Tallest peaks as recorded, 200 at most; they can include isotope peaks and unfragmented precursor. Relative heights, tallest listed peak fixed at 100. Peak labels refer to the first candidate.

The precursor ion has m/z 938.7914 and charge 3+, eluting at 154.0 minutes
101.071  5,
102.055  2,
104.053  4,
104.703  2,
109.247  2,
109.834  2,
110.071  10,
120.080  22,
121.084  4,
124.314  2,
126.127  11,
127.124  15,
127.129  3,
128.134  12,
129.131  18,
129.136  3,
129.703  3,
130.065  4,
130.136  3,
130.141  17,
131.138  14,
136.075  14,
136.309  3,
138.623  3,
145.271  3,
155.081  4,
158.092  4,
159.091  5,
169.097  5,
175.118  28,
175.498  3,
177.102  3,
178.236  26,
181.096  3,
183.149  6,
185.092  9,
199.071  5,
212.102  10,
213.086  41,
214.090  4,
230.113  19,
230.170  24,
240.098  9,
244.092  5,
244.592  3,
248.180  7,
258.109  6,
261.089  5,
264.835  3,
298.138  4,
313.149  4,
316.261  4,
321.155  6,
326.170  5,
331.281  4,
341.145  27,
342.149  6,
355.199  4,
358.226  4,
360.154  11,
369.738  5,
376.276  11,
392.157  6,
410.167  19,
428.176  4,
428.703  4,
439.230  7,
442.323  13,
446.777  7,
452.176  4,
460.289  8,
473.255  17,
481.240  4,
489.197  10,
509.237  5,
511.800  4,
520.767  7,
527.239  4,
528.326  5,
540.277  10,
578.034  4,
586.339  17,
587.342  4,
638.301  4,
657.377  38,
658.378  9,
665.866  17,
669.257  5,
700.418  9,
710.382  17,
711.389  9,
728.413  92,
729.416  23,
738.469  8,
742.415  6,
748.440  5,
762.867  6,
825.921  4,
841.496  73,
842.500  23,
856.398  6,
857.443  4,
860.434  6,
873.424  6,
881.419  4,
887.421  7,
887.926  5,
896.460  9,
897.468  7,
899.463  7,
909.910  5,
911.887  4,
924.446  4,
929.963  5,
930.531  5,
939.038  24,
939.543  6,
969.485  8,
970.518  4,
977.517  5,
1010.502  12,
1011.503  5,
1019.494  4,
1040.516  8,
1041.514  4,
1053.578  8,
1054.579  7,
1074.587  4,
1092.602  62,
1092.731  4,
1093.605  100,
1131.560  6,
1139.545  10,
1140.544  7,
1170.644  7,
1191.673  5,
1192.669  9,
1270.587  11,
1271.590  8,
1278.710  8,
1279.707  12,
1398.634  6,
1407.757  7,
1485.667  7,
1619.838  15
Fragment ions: y1+ at 175.12; y3+ at 439.23; y4+ at 540.28; y6+ at 710.38; y7+ at 896.46; y8+ at 1010.50; y9+ at 1139.55; y10+ at 1270.59; y12+ at 1398.63; y13+ at 1485.67; b1+ at 358.23; b2+ at 473.26; b3+ at 586.34; b4+ at 657.38; b5+ at 728.41; b6+ at 841.50; b8+ at 1053.58; y1-NH3+ at 158.09; y2-NH3+ at 321.16; a5+ at 700.42; internal IPD at 326.17; internal PDF at 360.15; internal PDFE at 489.20; imm Q at 101.07; imm E at 102.06; imm M at 104.05; imm F at 120.08; imm Y at 136.08; imm W at 159.09; tag ion at 230.17; tag reporter at 126.13; tag reporter at 127.12; tag reporter at 127.13; tag reporter at 128.13; tag reporter at 129.13; tag reporter at 129.14; tag reporter at 130.14; tag reporter at 130.14; tag reporter at 131.14; imm F 13C at 121.08; b3+ 13C at 587.34; b4+ 13C at 658.38; y6+ 13C at 711.39; b5+ 13C at 729.42; b6+ 13C at 842.50; y7+ 13C at 897.47; y8+ 13C at 1011.50; b8+ 13C at 1054.58; y9+ 13C at 1140.54; y10+ 13C at 1271.59
Candidate: (+229.16)-QDLAAIPDFESGAMENWGLTTYR
Match probability: 99%
Formula: C122[13C]4H189N30[15N]O40S
Theoretical neutral mass: 2813.3533 Da
Error: -0.3 ppm
Explained intensity: 46%
Backbone bonds with an ion: 17 of 22
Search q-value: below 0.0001
Protein match: Aminopeptidase (ERAP1, A0ABI7WVQ6)
Location: 342-364
Species: Felis catus
Observed mass: 2813.352 Da
Order not shown by the fragments: P7-D8, F9-E10, G12-A13, G18-L19, T21-Y22

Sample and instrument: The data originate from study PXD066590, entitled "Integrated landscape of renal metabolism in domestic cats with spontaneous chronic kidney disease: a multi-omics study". Organism: Felis catus. The sample: material: kidney cortex. The peptides result from digestion with trypsin. MS/MS acquired on Orbitrap Fusion Lumos.